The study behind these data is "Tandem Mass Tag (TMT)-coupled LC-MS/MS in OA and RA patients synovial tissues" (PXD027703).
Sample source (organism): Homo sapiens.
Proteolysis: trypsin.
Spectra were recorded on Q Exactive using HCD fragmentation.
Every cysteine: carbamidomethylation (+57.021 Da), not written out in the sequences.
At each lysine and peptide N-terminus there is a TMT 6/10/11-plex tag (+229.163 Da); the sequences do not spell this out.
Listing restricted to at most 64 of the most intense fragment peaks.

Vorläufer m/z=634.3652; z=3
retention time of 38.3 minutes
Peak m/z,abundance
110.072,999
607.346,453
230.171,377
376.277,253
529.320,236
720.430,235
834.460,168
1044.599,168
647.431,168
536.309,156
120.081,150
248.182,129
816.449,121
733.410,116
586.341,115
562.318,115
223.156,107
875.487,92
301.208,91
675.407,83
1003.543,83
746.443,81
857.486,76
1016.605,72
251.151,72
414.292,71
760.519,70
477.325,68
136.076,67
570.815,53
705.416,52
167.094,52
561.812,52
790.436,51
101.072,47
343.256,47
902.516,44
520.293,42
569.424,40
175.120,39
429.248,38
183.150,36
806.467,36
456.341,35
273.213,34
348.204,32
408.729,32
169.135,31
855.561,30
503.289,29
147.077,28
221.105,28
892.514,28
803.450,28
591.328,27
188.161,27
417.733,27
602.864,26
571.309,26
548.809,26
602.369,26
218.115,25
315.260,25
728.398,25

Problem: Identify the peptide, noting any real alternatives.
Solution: ALN[Deamidated]GFTPLHIACK
How sure: 99%

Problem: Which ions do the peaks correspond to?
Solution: {"110.072": "H immonium", "120.081": "F immonium", "223.156": "internal LH-CO", "230.171": "cleaved tag", "251.151": "internal LH", "273.213": "a1", "301.208": "b1", "348.204": "internal PLH", "376.277": "y1", "414.292": "b2", "429.248": "y5++", "529.320": "b3", "536.309": "y2", "586.341": "b4", "591.328": "b9++", "607.346": "y3", "705.416": "a5", "720.430": "y4", "733.410": "b5", "806.467": "a6", "816.449": "b6-H2O", "834.460": "b6", "857.486": "y5", "1016.605": "a8", "1044.599": "b8"}